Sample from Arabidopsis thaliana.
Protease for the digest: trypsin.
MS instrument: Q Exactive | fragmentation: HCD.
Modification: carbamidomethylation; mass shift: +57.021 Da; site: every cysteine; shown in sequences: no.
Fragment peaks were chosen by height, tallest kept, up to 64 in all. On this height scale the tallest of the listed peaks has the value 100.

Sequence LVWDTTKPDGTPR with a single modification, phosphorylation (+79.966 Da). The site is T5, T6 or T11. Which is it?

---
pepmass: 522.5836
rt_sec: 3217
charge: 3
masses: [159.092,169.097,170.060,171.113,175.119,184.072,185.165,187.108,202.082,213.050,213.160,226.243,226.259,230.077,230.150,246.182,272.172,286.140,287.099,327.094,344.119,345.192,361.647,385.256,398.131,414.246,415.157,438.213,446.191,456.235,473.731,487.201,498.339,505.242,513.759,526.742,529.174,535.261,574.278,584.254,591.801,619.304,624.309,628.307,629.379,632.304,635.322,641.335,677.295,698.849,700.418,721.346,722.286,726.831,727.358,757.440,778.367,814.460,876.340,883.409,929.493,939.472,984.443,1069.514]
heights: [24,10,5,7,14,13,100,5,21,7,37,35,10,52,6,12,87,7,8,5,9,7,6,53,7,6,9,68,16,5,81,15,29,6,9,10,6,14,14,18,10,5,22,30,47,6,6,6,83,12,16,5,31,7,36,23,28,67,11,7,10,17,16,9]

T11, not T6, is consistent with y6++ at 361.647 and y6+ at 722.286. y6++ at 361.647 and y6+ at 722.286: consistent with T11, not with T5. LVWDTTKPDGT(ph)PR, with T11 as the site.

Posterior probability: 0.99
Fragment matches: 175.119 [y1+] | 272.172 [y2+] | 722.286 [y6+] | 361.647 [y6++] | 526.742 [y9++] | 584.254 [y10++] | 677.295 [y11++] | 726.831 [y12++] | 213.160 [b2+] | 624.309 [y6-H3PO4+] | 628.307 [y11-H3PO4++] | 185.165 [a2+] | 159.092 [W immonium]
Looks chimeric with: NDGGAMIPIR, 2+, precursor 522.27. Ions: 230.077 [b2+] | 287.099 [b3+] | 344.119 [b4+] | 385.256 [y3+] | 415.157 [b5+] | 498.339 [y4+] | 629.379 [y5+] | 700.418 [y6+] | 757.440 [y7+] | 814.460 [y8+]